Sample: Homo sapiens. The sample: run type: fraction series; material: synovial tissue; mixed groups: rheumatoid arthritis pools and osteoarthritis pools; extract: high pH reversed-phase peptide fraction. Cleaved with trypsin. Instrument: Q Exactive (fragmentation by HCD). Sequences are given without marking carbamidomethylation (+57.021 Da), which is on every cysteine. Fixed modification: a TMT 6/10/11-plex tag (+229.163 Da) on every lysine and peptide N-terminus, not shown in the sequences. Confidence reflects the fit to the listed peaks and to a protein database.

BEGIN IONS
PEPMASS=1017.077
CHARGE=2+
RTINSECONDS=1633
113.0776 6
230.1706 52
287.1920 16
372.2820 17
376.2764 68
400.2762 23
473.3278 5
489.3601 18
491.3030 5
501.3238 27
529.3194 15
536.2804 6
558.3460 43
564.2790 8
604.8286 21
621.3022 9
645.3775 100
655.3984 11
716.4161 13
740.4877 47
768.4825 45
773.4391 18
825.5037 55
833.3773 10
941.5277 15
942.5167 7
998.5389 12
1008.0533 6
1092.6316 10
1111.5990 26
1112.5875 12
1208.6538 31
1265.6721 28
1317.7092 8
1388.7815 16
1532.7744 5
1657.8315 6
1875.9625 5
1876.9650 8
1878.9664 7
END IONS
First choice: GLTGPIGPP[Oxidation]GPAGAPGDK
ID confidence: more likely than not, 75%
Could also be: something unlisted [less likely, 25%]
Measured neutral mass: 2032.139 Da
Matched peaks: 230.1706: intact tag, 287.1920: b1, 372.2820: a2, 376.2764: y1, 400.2762: b2, 473.3278: a3, 491.3030: y2, 501.3238: b3, 558.3460: b4, 604.8286: y11^2+, 645.3775: y4, 655.3984: b5, 716.4161: y5, 740.4877: a6, 768.4825: b6, 773.4391: y6, 825.5037: b7, 941.5277: y8, 1092.6316: b10, 1111.5990: y10, 1208.6538: y11, 1265.6721: y12, 1388.7815: b14